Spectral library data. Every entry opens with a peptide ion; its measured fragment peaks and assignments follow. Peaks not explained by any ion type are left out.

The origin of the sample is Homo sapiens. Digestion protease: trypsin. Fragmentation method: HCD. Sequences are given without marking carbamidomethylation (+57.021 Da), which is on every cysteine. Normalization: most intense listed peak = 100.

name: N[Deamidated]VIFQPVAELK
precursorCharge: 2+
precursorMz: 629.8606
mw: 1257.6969
peak_mz: [1044.617,931.531,784.462,767.436,766.451,656.403,559.352,510.297,475.260,460.279,447.264,397.211,383.729,371.233,328.189,314.172,276.137,268.168,261.162,260.199,233.167,215.104,197.130,187.109,169.135,147.114,130.087,129.103,120.082]
abundance: [20.08,59.67,16.64,33.67,9.92,100.00,2.81,7.17,4.23,13.04,4.98,15.38,5.51,3.61,21.75,2.38,13.32,4.37,10.17,9.55,15.83,46.53,3.11,46.17,3.31,6.31,2.67,4.71,16.65]
ion: ["y9","y8","y7","y7-NH3","y7-H2O","y6","y5","int PVAEL","b4","y4","a4","int PVAE","y7-H2O 2+","y3-H2O","b3","int AEL","int FQ","int PVA","int IF","y2","int IF-CO","b2","int PV","a2","int PV-CO","y1","y1-NH3","y1-H2O","imm F"]
Confidence in the match: 0.99

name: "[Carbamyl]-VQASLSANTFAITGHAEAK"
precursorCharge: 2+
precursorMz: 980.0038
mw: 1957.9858
peak_mz: [1617.823,1530.801,1417.711,1400.687,1330.675,1259.636,1145.594,1044.542,915.457,900.456,899.954,897.476,826.442,809.422,713.358,682.346,612.310,611.317,555.291,524.283,429.209,418.231,411.198,342.177,329.184,287.135,271.140,269.125,218.150,201.124,200.103,147.113,143.082,130.087,129.102,120.081,115.087,110.072,101.071]
abundance: [12.85,13.62,47.71,11.88,26.05,29.22,20.85,34.11,9.31,20.36,7.29,37.45,24.90,8.63,53.22,9.86,32.01,10.89,14.16,37.94,34.38,17.50,99.17,78.52,10.13,12.45,100.00,21.20,18.40,7.69,18.48,21.19,26.78,9.38,19.48,21.19,13.16,12.07,39.18]
ion: ["y16","y15","y14","y14-NH3","y13","y12","y11","y10","b9","y18-NH3 2+","y18-H2O 2+","y9","y8","y16 2+","y7","b7-H2O","y6","b6-H2O","y5","b5-H2O","b4","y4","b4-H2O","b3","y3-H2O","int QAS","b2","int QAS-H2O","y2","y2-NH3","int QA","y1","b1","y1-NH3","y1-H2O","imm F","a1","imm H","imm Q"]
Confidence in the match: 0.99